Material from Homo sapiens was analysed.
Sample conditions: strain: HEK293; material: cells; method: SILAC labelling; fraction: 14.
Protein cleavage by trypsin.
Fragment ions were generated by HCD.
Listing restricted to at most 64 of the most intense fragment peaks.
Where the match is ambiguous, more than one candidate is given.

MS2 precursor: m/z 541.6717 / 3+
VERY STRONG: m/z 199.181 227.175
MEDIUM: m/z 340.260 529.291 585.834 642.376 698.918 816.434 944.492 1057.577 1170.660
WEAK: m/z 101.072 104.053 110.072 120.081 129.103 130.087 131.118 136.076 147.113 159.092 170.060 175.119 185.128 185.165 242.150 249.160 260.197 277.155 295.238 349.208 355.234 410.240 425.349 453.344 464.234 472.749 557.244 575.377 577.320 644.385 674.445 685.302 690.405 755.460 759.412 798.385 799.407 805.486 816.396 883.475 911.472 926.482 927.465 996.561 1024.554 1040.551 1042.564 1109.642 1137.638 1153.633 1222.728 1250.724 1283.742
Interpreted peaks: 147.113 is y1+, 260.197 is y2+, 644.385 is y5+, 759.412 is y6+, 816.434 is y7+, 944.492 is y8+, 472.749 is y8++, 1057.577 is y9+, 529.291 is y9++, 1170.660 is y10+, 585.834 is y10++, 1283.742 is y11+, 642.376 is y11++, 698.918 is y12++, 755.460 is y13++, 227.175 is b2+, 340.260 is b3+, 453.344 is b4+, 129.103 is y1-H2O+, 130.087 is y1-NH3+, 799.407 is y7-NH3+, 926.482 is y8-H2O+, 927.465 is y8-NH3+, 464.234 is y8-NH3++, 1040.551 is y9-NH3+, 1153.633 is y10-NH3+, 577.320 is y10-NH3++, 690.405 is y12-NH3++, 199.181 is a2+, 425.349 is a4+, 242.150 is int(LQ), 355.234 is int(LLQ), 101.072 is Imm-Q
Peptide call: IILILLQGDRNNLK
Confidence: 99%
Chemical formula: C73H131N21O20
Theoretical neutral mass: 1621.9879 Da
Precursor mass error: +3.3 ppm
Backbone bonds with an ion: 11 of 13
Protein: RWD domain-containing protein 3 (RWDD3, Q9Y3V2)
Position in protein: 178-191
Order not shown by the fragments: R10-N12